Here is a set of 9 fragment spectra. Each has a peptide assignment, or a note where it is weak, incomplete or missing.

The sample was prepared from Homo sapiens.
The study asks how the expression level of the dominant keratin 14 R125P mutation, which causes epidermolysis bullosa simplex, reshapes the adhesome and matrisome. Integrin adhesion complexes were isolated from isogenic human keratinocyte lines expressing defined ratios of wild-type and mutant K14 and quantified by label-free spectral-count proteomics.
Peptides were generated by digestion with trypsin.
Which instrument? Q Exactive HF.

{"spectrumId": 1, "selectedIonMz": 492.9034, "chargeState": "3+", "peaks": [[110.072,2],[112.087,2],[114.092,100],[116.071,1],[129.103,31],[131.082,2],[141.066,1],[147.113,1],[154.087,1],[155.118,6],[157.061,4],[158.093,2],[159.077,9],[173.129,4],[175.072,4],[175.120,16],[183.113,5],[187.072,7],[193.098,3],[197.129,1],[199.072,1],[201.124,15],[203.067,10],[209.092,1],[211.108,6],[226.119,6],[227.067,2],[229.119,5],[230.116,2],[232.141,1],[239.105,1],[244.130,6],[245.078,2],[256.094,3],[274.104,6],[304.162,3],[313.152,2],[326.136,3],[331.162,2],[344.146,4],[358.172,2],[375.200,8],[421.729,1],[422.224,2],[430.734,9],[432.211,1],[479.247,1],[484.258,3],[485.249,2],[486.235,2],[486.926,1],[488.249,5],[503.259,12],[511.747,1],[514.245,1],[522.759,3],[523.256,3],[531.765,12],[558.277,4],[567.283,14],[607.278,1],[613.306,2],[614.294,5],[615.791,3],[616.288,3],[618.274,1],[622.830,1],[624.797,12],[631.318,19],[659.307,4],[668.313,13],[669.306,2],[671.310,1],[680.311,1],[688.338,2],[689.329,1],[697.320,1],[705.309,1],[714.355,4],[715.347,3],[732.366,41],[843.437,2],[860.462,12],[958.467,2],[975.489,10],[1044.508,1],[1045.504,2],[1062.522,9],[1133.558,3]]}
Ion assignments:
| m/z | ion |
|---|---|
| 175.120 | y1 |
| 304.162 | y2 |
| 375.200 | y3 |
| 503.259 | y4 |
| 631.318 | y5 |
| 732.366 | y6 |
| 860.462 | y7 |
| 430.734 | y7++ |
| 975.489 | y8 |
| 488.249 | y8++ |
| 1062.522 | y9 |
| 531.765 | y9++ |
| 1133.558 | y10 |
| 567.283 | y10++ |
| 624.797 | y11++ |
| 668.313 | y12++ |
| 229.119 | b2 |
| 344.146 | b3 |
| 158.093 | y1-NH3 |
| 358.172 | y3-NH3 |
| 485.249 | y4-H2O |
| 486.235 | y4-NH3 |
| 613.306 | y5-H2O |
| 614.294 | y5-NH3 |
| 714.355 | y6-H2O |
| 843.437 | y7-NH3 |
| 421.729 | y7-H2O++ |
| 422.224 | y7-NH3++ |
| 958.467 | y8-NH3 |
| 479.247 | y8-H2O++ |
| 1044.508 | y9-H2O |
| 1045.504 | y9-NH3 |
| 522.759 | y9-H2O++ |
| 523.256 | y9-NH3++ |
| 558.277 | y10-H2O++ |
| 615.791 | y11-H2O++ |
| 616.288 | y11-NH3++ |
| 659.307 | y12-H2O++ |
| 211.108 | b2-H2O |
| 326.136 | b3-H2O |
| 114.092 | a1 |
| 201.124 | a2 |
| 131.082 | AS-CO internal |
| 141.066 | AS-H2O internal |
| 159.077 | AS internal |
| 175.072 | SD-CO internal |
| 187.072 | DA internal |
| 203.067 | SD internal |
| 230.116 | TQ internal |
| 244.130 | DK internal |
| 256.094 | SDA-H2O internal |
| 274.104 | SDA internal |
| 313.152 | SDK-H2O internal |
| 331.162 | SDK internal |
| 432.211 | SDKT internal |
| 112.087 | imm. R-NH3 |
Sequences that fit: {"[+42.0106]-VSDASDKTQQAER": "90%"}

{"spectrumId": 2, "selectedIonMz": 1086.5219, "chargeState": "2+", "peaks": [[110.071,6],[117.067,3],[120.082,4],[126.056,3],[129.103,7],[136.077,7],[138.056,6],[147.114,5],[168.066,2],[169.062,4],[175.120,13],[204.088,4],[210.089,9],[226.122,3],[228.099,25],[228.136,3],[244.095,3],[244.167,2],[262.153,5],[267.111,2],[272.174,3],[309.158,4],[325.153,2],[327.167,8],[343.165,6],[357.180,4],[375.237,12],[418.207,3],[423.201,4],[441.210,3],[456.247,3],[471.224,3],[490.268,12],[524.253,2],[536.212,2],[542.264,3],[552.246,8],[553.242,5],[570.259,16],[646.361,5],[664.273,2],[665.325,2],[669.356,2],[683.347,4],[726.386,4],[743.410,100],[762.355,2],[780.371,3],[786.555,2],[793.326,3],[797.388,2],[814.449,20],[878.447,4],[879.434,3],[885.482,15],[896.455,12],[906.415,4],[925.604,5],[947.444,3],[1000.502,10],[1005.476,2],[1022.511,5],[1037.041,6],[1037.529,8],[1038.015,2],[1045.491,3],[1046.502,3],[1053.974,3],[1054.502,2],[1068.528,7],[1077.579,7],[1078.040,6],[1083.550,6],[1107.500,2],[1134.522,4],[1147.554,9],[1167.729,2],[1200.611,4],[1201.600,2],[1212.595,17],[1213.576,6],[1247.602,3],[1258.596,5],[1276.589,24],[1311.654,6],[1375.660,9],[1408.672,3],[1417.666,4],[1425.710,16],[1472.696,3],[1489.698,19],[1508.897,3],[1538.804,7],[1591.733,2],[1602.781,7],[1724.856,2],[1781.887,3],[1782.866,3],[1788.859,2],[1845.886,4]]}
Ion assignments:
| m/z | ion |
|---|---|
| 175.120 | y1 |
| 262.153 | y2 |
| 375.237 | y3 |
| 490.268 | y4 |
| 646.361 | y6 |
| 743.410 | y7 |
| 814.449 | y8 |
| 885.482 | y9 |
| 1000.502 | y10 |
| 1147.554 | y11 |
| 1276.589 | y12 |
| 1375.660 | y13 |
| 1489.698 | y14 |
| 1602.781 | y15 |
| 1788.859 | y17 |
| 1845.886 | y18 |
| 228.099 | b2 |
| 327.167 | b3 |
| 441.210 | b5 |
| 570.259 | b6 |
| 683.347 | b7 |
| 797.388 | b8 |
| 896.455 | b9 |
| 726.386 | y7-NH3 |
| 1083.550 | y11-CH4SO |
| 1212.595 | y12-CH4SO |
| 1258.596 | y12-H2O |
| 1425.710 | y14-CH4SO |
| 1472.696 | y14-NH3 |
| 1724.856 | y17-CH4SO |
| 1781.887 | y18-CH4SO |
| 210.089 | b2-H2O |
| 309.158 | b3-H2O |
| 423.201 | b5-H2O |
| 552.246 | b6-H2O |
| 665.325 | b7-H2O |
| 780.371 | b8-NH3 |
| 878.447 | b9-H2O |
| 879.434 | b9-NH3 |
| 542.264 | a6 |
| 226.122 | APG internal |
| 228.136 | QV internal |
| 244.095 | GGE internal |
| 325.153 | NVE-H2O internal |
| 343.165 | NVE internal |
| 357.180 | EIN internal |
| 456.247 | EINV internal |
Sequences that fit: {"[+42.0106]-GQVGGEINVEM[+15.9949]DAAPGVDLSR": "50%"}

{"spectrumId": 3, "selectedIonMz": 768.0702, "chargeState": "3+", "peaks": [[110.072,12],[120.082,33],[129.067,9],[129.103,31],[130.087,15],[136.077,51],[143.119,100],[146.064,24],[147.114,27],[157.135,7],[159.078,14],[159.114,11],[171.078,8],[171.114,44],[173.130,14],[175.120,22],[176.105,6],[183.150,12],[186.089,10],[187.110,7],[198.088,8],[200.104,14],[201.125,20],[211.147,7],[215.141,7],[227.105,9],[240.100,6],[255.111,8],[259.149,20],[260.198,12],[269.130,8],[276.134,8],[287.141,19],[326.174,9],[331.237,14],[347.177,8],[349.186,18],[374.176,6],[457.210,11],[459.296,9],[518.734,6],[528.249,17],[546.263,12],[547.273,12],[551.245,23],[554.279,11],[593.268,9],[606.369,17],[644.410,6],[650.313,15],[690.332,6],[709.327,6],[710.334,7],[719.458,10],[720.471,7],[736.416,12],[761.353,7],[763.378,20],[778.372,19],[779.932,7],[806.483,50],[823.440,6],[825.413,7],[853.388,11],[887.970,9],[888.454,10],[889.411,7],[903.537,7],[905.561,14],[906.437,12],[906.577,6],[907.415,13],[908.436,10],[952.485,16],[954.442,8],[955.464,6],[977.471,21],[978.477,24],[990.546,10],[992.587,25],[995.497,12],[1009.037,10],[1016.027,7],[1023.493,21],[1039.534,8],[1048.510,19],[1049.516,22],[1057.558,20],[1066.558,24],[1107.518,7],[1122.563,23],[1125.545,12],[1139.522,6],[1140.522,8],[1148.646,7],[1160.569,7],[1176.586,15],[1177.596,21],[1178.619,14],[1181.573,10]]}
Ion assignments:
| m/z | ion |
|---|---|
| 147.114 | y1 |
| 260.198 | y2 |
| 331.237 | y3 |
| 459.296 | y4 |
| 606.369 | y5 |
| 719.458 | y6 |
| 806.483 | y7 |
| 905.561 | y8 |
| 992.587 | y9 |
| 171.114 | b2 |
| 763.378 | b7 |
| 1023.493 | b9 |
| 1181.573 | b11 |
| 129.103 | y1-H2O |
| 130.087 | y1-NH3 |
| 1107.518 | b10-NH3 |
| 977.471 | b18-NH3++ |
| 143.119 | a2 |
| 995.497 | a9 |
| 347.177 | FQA internal |
| 120.082 | imm. F |
| 136.077 | imm. Y |
Sequences that fit: {"AVTGYRDPYTGQSVSLFQALK as its M+1 isotope": "75%", "AVTGYRDPYTGQ[+0.9840]SVSLFQALK": "10%"}
Either deamidation, or the instrument picked a heavier isotope.

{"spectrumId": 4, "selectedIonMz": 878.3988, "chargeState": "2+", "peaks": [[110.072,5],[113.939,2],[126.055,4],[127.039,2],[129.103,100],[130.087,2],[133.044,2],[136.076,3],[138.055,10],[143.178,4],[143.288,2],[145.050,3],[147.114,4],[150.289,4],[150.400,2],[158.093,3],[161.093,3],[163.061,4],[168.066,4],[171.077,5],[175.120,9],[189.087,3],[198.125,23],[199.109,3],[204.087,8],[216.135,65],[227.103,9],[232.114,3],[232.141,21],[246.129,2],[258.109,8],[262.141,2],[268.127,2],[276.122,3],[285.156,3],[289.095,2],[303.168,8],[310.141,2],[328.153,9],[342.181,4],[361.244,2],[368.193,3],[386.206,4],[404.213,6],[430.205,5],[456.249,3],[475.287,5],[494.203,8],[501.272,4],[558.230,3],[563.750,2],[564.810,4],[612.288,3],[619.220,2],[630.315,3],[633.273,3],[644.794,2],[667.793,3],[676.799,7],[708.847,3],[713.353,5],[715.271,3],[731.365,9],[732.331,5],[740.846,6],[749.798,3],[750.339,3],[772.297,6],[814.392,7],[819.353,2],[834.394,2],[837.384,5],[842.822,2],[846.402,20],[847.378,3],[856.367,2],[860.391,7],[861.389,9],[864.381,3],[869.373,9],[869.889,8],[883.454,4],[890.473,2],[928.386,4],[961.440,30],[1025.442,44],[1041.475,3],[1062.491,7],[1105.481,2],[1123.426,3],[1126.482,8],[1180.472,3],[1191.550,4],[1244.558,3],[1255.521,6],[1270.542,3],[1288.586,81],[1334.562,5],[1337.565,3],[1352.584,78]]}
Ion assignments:
| m/z | ion |
|---|---|
| 175.120 | y1 |
| 232.141 | y2 |
| 494.203 | y4 |
| 772.297 | y6 |
| 928.386 | y8 |
| 1025.442 | y9 |
| 1126.482 | y10 |
| 563.750 | y10++ |
| 1255.521 | y11 |
| 1352.584 | y12 |
| 676.799 | y12++ |
| 740.846 | y13++ |
| 189.087 | b2 |
| 276.122 | b3 |
| 404.213 | b4 |
| 501.272 | b5 |
| 630.315 | b6 |
| 731.365 | b7 |
| 158.093 | y1-NH3 |
| 430.205 | y4-CH4SO |
| 961.440 | y9-CH4SO |
| 1062.491 | y10-CH4SO |
| 1288.586 | y12-CH4SO |
| 1334.562 | y12-H2O |
| 644.794 | y12-CH4SO++ |
| 667.793 | y12-H2O++ |
| 708.847 | y13-CH4SO++ |
| 732.331 | y13-NH3++ |
| 819.353 | y15-NH3++ |
| 171.077 | b2-H2O |
| 258.109 | b3-H2O |
| 386.206 | b4-H2O |
| 612.288 | b6-H2O |
| 713.353 | b7-H2O |
| 161.093 | a2 |
| 846.402 | prec-CH4SO++ |
| 869.889 | prec-NH3++ |
| 285.156 | SSK-H2O internal |
| 303.168 | SSK internal |
| 310.141 | PET-H2O internal |
| 328.153 | PET internal |
| 456.249 | KPET internal |
| 136.076 | imm. Y |
Sequences that fit: {"TSSKPETPGVYDM[+15.9949]DGR": "99%"}

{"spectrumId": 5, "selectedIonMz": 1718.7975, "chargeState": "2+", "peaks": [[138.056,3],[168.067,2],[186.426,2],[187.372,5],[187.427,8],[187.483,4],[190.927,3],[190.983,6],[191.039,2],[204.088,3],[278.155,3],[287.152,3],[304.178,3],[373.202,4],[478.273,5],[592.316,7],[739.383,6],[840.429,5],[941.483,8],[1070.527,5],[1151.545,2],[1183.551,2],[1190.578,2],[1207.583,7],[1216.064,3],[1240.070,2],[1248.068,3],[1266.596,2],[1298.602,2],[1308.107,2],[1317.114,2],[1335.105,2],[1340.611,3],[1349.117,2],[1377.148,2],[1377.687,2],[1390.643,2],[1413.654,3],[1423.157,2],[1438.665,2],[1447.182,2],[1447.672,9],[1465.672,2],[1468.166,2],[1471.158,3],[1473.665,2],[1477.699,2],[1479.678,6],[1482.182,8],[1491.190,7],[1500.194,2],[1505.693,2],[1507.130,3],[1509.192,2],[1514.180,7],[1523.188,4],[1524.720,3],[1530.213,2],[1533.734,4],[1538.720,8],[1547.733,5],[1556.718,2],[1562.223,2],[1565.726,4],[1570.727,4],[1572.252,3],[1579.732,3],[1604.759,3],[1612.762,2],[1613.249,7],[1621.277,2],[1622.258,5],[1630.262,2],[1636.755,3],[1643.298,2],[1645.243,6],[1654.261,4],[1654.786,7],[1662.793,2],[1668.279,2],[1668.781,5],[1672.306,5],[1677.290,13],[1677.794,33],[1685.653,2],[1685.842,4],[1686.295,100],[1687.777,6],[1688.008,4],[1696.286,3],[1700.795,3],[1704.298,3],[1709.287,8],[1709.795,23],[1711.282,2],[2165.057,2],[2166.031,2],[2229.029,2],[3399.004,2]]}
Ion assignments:
| m/z | ion |
|---|---|
| 278.155 | y2 |
| 478.273 | y4 |
| 592.316 | y5 |
| 739.383 | y6 |
| 840.429 | y7 |
| 941.483 | y8 |
| 1070.527 | y9 |
| 1207.583 | y10 |
| 1377.687 | y12 |
| 304.178 | b2 |
| 1423.157 | b25++ |
| 287.152 | b2-NH3 |
| 2166.031 | b20-CH4SO |
| 1340.611 | b24-H2O++ |
| 1471.158 | b26-H2O++ |
| 1636.755 | b29-H2O++ |
| 1709.795 | prec-H2O++ |
Sequences that fit: {"FRCPEALFQPSFLGM[+15.9949]ESCGIHETTFNSIMK": "80%", "FRCP[+15.9949]EALFQPSFLGMESCGIHETTFNSIMK": "5%", "FRCPEALFQP[+15.9949]SFLGMESCGIHETTFNSIMK": "5%"}
Positional isomers that this scan does not fully resolve.

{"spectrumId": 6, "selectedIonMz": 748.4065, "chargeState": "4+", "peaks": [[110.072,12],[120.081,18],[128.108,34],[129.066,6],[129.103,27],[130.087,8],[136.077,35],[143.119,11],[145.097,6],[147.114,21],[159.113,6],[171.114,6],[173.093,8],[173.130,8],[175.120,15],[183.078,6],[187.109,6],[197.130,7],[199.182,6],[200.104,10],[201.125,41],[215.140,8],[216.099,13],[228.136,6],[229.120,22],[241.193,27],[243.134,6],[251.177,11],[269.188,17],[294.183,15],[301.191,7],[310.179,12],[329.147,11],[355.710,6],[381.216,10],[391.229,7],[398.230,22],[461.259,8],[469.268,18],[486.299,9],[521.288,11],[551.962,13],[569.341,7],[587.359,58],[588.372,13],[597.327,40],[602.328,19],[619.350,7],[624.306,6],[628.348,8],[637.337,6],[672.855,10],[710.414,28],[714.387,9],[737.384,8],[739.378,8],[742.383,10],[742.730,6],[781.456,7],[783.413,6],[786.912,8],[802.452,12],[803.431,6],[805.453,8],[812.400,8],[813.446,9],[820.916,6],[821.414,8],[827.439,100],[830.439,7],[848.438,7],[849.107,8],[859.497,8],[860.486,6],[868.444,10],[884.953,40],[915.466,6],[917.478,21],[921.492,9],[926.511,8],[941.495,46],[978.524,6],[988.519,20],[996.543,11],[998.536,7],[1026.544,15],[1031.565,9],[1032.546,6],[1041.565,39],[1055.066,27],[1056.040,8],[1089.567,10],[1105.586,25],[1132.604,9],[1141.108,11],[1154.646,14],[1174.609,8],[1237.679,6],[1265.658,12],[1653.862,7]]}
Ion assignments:
| m/z | ion |
|---|---|
| 147.114 | y1 |
| 310.179 | y2 |
| 381.216 | y3 |
| 805.453 | y7 |
| 714.387 | y12++ |
| 1653.862 | y14 |
| 827.439 | y14++ |
| 551.962 | y14+++ |
| 884.953 | y15++ |
| 941.495 | y16++ |
| 1026.544 | y18++ |
| 1055.066 | y19++ |
| 1105.586 | y20++ |
| 737.384 | y20+++ |
| 1141.108 | y21++ |
| 269.188 | b2 |
| 398.230 | b3 |
| 469.268 | b4 |
| 597.327 | b5 |
| 710.414 | b6 |
| 781.456 | b7 |
| 996.543 | b10 |
| 129.103 | y1-H2O |
| 130.087 | y1-NH3 |
| 251.177 | b2-H2O |
| 978.524 | b10-H2O |
| 128.108 | a1 |
| 241.193 | a2 |
| 143.119 | GI-CO internal |
| 145.097 | AT-CO internal |
| 171.114 | GI internal |
| 173.093 | AT internal |
| 197.130 | PV internal |
| 200.104 | AQ internal |
| 201.125 | ID-CO internal |
| 215.140 | LE-CO internal |
| 216.099 | TGG internal |
| 228.136 | GGI internal |
| 229.120 | ID internal |
| 243.134 | LE internal |
| 329.147 | EAQ internal |
| 110.072 | imm. H |
| 136.077 | imm. Y |
Sequences that fit: {"[+42.0106]-LLEAQIATGGIIDPEESHRLPVEVAYK": "80%"}

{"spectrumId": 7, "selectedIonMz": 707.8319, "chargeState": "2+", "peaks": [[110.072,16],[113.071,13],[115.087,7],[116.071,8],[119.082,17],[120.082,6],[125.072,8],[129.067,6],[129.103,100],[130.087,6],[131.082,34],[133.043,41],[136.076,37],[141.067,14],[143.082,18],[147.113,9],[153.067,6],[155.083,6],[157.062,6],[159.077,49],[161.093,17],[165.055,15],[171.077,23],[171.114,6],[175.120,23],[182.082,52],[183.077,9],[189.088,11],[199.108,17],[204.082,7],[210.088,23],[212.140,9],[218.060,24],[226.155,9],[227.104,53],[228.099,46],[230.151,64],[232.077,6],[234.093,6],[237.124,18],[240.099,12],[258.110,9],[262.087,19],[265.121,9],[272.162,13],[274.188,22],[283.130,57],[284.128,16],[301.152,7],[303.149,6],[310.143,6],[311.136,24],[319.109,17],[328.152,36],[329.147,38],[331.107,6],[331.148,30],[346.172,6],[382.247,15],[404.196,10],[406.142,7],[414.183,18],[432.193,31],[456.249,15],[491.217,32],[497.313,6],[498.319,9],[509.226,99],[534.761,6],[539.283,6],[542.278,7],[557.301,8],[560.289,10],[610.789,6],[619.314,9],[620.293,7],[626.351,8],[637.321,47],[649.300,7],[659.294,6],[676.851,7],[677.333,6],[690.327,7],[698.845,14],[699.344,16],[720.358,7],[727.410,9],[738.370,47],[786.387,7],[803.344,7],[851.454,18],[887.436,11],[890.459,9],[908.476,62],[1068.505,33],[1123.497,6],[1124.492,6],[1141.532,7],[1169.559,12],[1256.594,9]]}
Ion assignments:
| m/z | ion |
|---|---|
| 182.082 | y1 |
| 283.130 | y2 |
| 509.226 | y4 |
| 637.321 | y5 |
| 738.370 | y6 |
| 851.454 | y7 |
| 908.476 | y8 |
| 1068.505 | y9 |
| 534.761 | y9++ |
| 1169.559 | y10 |
| 1256.594 | y11 |
| 159.077 | b2 |
| 265.121 | y2-H2O |
| 491.217 | y4-H2O |
| 619.314 | y5-H2O |
| 620.293 | y5-NH3 |
| 720.358 | y6-H2O |
| 890.459 | y8-H2O |
| 141.067 | b2-H2O |
| 228.099 | b3-H2O |
| 329.147 | b4-H2O |
| 131.082 | a2 |
| 272.162 | GLT internal |
| 310.143 | PET-H2O internal |
| 319.109 | TC[+57.0215]G internal |
| 328.152 | PET internal |
| 406.142 | STC[+57.0215]G internal |
| 432.193 | TC[+57.0215]GL internal |
| 456.249 | TKPE internal |
| 133.043 | imm. C(cam) |
| 136.076 | imm. Y |
Sequences that fit: {"ASSTC[+57.0215]GLTKPETY": "99%"}

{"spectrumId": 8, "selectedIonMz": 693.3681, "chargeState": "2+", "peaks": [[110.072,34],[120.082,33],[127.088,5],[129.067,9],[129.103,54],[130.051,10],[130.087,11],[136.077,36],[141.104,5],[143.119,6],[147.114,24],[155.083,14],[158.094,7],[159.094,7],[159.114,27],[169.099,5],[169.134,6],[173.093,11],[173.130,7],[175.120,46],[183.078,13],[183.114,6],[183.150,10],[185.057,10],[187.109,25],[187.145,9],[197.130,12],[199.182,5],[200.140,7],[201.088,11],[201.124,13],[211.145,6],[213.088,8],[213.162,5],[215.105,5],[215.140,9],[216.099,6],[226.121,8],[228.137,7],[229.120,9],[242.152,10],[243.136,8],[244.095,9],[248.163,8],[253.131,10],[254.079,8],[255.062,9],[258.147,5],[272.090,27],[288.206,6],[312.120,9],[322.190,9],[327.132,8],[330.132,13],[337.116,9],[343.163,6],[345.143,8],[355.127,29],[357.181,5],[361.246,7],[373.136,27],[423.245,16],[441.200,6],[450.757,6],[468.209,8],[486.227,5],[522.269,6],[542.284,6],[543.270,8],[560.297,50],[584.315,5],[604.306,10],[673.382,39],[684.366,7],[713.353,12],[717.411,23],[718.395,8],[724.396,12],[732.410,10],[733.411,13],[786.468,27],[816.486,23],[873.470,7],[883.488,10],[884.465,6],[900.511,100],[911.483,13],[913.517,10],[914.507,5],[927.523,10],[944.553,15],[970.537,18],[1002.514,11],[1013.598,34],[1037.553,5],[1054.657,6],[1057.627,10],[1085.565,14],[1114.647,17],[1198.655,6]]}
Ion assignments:
| m/z | ion |
|---|---|
| 175.120 | y1 |
| 322.190 | y2 |
| 560.297 | y4 |
| 673.382 | y5 |
| 786.468 | y6 |
| 900.511 | y7 |
| 450.757 | y7++ |
| 1013.598 | y8 |
| 1114.647 | y9 |
| 272.090 | b2 |
| 373.136 | b3 |
| 486.227 | b4 |
| 713.353 | b6 |
| 158.094 | y1-NH3 |
| 542.284 | y4-H2O |
| 543.270 | y4-NH3 |
| 883.488 | y7-NH3 |
| 254.079 | b2-H2O |
| 255.062 | b2-NH3 |
| 355.127 | b3-H2O |
| 468.209 | b4-H2O |
| 130.051 | a1 |
| 244.095 | a2 |
| 345.143 | a3 |
| 684.366 | prec-H2O++ |
| 187.145 | TI-CO internal |
| 197.130 | TI-H2O internal |
| 200.140 | IN-CO internal |
| 215.140 | TI internal |
| 216.099 | NT internal |
| 228.137 | IN internal |
| 110.072 | imm. H |
| 120.082 | imm. F |
Sequences that fit: {"[+42.0106]-DNTINLIHTFR": "85%"}

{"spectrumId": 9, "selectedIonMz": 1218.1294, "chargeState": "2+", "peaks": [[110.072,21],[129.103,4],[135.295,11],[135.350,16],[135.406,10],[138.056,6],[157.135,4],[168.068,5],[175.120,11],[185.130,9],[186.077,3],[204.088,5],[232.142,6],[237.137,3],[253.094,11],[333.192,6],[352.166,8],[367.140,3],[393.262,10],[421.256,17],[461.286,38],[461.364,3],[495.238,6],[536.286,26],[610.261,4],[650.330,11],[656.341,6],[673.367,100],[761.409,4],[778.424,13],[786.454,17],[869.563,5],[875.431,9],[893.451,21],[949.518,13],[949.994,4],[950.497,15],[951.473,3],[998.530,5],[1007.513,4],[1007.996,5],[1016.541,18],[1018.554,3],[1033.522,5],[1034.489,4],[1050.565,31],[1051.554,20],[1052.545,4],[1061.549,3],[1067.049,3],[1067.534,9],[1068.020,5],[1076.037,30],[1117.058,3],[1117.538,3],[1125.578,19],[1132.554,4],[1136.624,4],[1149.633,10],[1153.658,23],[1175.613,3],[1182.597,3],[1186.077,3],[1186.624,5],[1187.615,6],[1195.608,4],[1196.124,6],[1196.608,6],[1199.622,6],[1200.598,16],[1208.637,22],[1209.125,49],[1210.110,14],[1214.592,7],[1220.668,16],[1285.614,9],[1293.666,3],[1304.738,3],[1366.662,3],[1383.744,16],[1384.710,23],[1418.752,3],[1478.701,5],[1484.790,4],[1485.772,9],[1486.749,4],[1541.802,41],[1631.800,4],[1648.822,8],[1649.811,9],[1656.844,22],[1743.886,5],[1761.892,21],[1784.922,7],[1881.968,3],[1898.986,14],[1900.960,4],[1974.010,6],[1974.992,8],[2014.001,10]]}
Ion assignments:
| m/z | ion |
|---|---|
| 175.120 | y1 |
| 232.142 | y2 |
| 333.192 | y3 |
| 461.286 | y4 |
| 673.367 | y6 |
| 786.454 | y7 |
| 949.518 | y8 |
| 1050.565 | y9 |
| 1149.633 | y10 |
| 1220.668 | y11 |
| 1383.744 | y12 |
| 1484.790 | y13 |
| 1541.802 | y14 |
| 1656.844 | y15 |
| 1784.922 | y16 |
| 1898.986 | y17 |
| 949.994 | y17++ |
| 2014.001 | y18 |
| 1007.513 | y18++ |
| 1076.037 | y19++ |
| 1125.578 | y20++ |
| 185.130 | b2 |
| 421.256 | b4 |
| 536.286 | b5 |
| 650.330 | b6 |
| 778.424 | b7 |
| 893.451 | b8 |
| 1214.592 | b11 |
| 1285.614 | b12 |
| 1384.710 | b13 |
| 1648.822 | b15 |
| 1761.892 | b16 |
| 1974.010 | b18 |
| 1051.554 | b19++ |
| 656.341 | y6-NH3 |
| 1881.968 | y17-NH3 |
| 1067.049 | y19-H2O++ |
| 1067.534 | y19-NH3++ |
| 1117.058 | y20-NH3++ |
| 761.409 | b7-NH3 |
| 875.431 | b8-H2O |
| 1033.522 | b10-H2O |
| 1034.489 | b10-NH3 |
| 1366.662 | b13-H2O |
| 1631.800 | b15-NH3 |
| 1743.886 | b16-H2O |
| 157.135 | a2 |
| 393.262 | a4 |
| 1208.637 | prec-H2O++ |
| 1209.125 | prec-NH3++ |
| 237.137 | VH internal |
| 253.094 | HD internal |
| 352.166 | VHD internal |
| 367.140 | HDN internal |
| 495.238 | HDNK internal |
| 110.072 | imm. H |
| 950.497 | y17++ isotope |
| 1649.811 | b15 isotope |
Sequences that fit: {"AIVHDNKDGTYAVTYIPDKTGR as its M+1 isotope": "99%"}